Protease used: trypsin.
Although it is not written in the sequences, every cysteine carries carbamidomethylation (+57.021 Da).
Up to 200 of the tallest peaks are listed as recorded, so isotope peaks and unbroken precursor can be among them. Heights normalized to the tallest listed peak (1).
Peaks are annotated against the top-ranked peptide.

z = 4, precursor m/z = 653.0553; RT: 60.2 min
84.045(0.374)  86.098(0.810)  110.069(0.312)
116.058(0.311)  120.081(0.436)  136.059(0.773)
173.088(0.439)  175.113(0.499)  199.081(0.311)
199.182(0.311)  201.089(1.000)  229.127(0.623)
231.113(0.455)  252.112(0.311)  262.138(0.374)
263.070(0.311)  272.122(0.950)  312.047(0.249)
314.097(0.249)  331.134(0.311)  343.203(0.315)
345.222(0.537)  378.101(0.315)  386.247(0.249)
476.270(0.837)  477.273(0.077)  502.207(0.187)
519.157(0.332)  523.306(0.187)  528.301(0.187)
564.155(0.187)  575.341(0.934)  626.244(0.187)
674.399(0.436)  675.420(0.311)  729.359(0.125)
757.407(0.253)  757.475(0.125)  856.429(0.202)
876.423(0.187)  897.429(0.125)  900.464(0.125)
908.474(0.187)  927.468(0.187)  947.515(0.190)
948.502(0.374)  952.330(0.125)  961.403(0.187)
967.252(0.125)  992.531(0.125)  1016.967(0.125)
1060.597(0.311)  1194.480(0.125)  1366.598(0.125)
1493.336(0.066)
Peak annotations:
y1 +R	175.113
y3 +VA	345.222
y4 +M	476.270
y5 +V	575.341
y6 +V	674.399
y9 +ASD	947.515
y10 +L	1060.597
b2 +AE	201.089
b3 +A	272.122
y2-NH3	229.127
a2	173.088
internal-M(ox)D	263.070
internal-M(ox)DD	378.101
internal-CDQD	519.157
imm E-H2O	84.045
imm L/I	86.098
y4 iso1	477.273
Putative peptide: AEAVCDQDAM(ox)DDVILASDVVMVAR, probable
PTMs: oxidation on M10
Precursor error: +3.9 ppm
Matched intensity: 50%
Bond coverage: 9 of 23
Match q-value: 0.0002
Neutral mass: 2608.192 Da
Stretches of unproven order: A1-E2, V4-I14, A16-D18, V22-A23